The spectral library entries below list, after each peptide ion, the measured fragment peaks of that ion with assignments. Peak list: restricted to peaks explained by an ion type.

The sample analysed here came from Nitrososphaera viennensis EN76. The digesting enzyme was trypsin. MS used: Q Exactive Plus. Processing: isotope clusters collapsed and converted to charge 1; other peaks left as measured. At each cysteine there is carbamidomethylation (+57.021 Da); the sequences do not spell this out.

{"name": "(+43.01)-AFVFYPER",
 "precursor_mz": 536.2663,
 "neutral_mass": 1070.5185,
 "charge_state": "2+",
 "mass": [87.056,115.050,120.081,136.076,175.119,219.149,227.102,234.123,247.144,262.119,333.191,361.187,384.188,401.214,547.247,564.277,711.346,810.412,957.474],
 "rel": [0.041,0.085,1.000,0.024,0.161,0.126,0.013,0.027,0.059,0.556,0.023,0.146,0.119,0.182,0.013,0.301,0.628,0.212,0.042],
 "ion": ["a1","b1","immonium F","immonium Y","y1","FV-CO internal","PE internal","a2","FV internal","b2","a3","b3","y3-NH3","y3","y4-NH3","y4","y5","y6","y7"]}
Confidence: probable, 90%